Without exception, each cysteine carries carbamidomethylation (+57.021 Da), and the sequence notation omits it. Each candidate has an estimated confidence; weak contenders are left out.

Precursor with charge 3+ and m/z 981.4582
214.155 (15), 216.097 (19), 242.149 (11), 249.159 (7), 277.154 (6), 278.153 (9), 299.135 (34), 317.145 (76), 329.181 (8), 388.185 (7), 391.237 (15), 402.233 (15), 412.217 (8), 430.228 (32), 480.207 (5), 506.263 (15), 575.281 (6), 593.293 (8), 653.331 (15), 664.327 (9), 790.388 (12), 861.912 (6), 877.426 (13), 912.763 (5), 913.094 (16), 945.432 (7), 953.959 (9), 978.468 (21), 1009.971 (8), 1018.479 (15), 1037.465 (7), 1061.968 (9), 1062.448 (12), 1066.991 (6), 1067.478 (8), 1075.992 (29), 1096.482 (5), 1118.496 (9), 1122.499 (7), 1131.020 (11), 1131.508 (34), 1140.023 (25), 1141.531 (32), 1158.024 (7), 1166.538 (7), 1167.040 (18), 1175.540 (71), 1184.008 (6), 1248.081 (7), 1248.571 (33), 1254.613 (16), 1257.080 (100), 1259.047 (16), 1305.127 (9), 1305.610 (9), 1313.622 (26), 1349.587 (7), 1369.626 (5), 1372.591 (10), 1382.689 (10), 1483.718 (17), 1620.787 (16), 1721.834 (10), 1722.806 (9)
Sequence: TSQIYAQDENATHTQLYTSHFDLMK
Chance of being right: 99%
Alternatives: none in contention
Mods: none
Theoretical neutral mass: 2941.3552 Da
Bond coverage: 19 of 24
Species: Homo sapiens
Observed mass: 2941.353 Da
Marked peaks: 1257.080 = y21++; 317.145 = b3; 1175.540 = y20++; 299.135 = b3-H2O; 1131.508 = y19-NH3++; 1248.571 = y21-NH3++; 1141.531 = y9; 430.228 = b4; 1075.992 = y18++; 1313.622 = y22++; 1140.023 = y19++; 978.468 = y8; 216.097 = int(SQ); 1167.040 = y20-H2O++ M+1; 1483.718 = y12; 1620.787 = y13; 1254.613 = y10; 214.155 = int(QI-CO); 653.331 = y5; 402.233 = a4; 391.237 = y3; 1018.479 = y17++; 506.263 = y4; 877.426 = y7; 790.388 = y6; 242.149 = int(QI); 1131.020 = y19-H2O++; 1721.834 = y14; 953.959 = y16++; 664.327 = b6; 278.153 = y2; 593.293 = b5; 412.217 = b4-H2O; 1009.971 = y17-NH3++; 329.181 = int(SQI); 1067.478 = y18-NH3++; 249.159 = int(IY-CO); 1166.538 = y20-H2O++; 277.154 = int(IY); 1066.991 = y18-H2O++; 575.281 = b5-H2O

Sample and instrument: The sample material stems from Homo sapiens. Sample conditions: strain: LoVo. The proteins underwent trypsin digestion. Fragmentation | HCD.